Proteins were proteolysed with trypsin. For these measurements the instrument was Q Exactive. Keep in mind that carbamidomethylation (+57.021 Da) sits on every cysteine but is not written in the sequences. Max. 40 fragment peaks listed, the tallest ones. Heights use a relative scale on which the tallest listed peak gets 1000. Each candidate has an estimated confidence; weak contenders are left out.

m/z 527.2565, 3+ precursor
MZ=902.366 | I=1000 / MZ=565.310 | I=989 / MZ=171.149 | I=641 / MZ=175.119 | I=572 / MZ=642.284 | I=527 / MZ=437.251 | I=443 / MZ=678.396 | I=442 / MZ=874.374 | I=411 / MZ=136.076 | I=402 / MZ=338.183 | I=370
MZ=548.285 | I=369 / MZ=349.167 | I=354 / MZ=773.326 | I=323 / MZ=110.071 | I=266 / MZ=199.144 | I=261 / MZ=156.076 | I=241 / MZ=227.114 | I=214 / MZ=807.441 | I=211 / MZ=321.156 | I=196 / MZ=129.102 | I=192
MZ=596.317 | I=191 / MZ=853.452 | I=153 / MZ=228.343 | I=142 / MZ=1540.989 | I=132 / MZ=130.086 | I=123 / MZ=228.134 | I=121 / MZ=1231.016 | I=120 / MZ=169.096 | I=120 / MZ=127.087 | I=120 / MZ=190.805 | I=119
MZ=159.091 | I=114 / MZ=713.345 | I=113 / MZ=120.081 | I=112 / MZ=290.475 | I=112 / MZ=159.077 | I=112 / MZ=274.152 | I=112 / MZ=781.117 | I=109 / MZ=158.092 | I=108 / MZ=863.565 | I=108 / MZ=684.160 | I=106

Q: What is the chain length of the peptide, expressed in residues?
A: Number of residues: 13.

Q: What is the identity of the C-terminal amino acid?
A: That is arginine (R).

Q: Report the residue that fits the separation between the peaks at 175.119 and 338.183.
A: The observed gap, 163.064, agrees with the residue mass of tyrosine (Y), 163.063.

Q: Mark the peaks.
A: 175.119 y1 +R | 338.183 y2 +Y | 437.251 y3 +V | 565.310 y4 +Q | 678.396 y5 +I | 807.441 y6 +E | 713.345 y11++ | 642.284 b6 | 773.326 b7 +M | 902.366 b8 +E | 158.092 y1-NH3 | 321.156 y2-NH3 | 548.285 y4-NH3 | 127.087 a2 | 228.134 a3 | 874.374 a8 | 136.076 imm Y

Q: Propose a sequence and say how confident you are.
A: GPTRDDMEIQVYR
Probability: 99%
Other possibilities: none close

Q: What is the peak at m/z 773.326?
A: m/z 773.326 is assigned as b7, that is, the first 7 residues (GPTRDDM), charge 1+.